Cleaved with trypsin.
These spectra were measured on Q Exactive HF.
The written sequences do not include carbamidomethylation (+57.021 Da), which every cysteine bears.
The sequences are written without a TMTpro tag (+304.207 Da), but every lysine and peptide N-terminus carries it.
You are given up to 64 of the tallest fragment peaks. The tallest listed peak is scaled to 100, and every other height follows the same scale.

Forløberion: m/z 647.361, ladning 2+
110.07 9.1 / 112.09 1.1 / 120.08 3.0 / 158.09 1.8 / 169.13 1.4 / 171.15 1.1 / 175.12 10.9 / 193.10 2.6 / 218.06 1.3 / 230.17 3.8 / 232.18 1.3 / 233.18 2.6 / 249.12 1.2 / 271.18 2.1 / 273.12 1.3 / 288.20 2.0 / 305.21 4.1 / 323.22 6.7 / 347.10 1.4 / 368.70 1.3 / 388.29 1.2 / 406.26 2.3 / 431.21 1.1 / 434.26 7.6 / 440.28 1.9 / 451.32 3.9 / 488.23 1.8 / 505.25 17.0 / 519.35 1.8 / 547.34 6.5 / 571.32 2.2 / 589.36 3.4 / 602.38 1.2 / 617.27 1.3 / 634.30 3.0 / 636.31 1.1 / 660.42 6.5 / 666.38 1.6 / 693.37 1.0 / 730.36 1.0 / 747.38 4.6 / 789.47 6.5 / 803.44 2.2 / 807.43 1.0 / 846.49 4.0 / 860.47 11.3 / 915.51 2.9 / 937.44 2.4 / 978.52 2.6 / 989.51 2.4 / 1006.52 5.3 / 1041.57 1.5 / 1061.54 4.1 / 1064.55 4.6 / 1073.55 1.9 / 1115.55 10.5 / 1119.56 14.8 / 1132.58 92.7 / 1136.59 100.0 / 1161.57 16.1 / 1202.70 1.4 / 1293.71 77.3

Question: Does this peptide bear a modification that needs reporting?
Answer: No.

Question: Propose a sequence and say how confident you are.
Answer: EIIEGCIR
Posterior probability: 99%

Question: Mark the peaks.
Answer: 175.12: y1, 288.20: y2, 505.25: y4, 634.30: y5, 747.38: y6, 860.47: y7, 434.26: b1, 547.34: b2, 660.42: b3, 789.47: b4, 846.49: b5, 1006.52: b6, 158.09: y1-NH3, 271.18: y2-NH3, 431.21: y3-NH3, 488.23: y4-NH3, 617.27: y5-NH3, 730.36: y6-NH3, 406.26: a1, 519.35: a2, 978.52: a6, 1293.71: prec, 112.09: imm R-NH3, 305.21: tag ion

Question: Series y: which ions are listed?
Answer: y1, y2, y4, y5, y6 and y7.

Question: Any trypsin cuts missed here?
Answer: None were missed.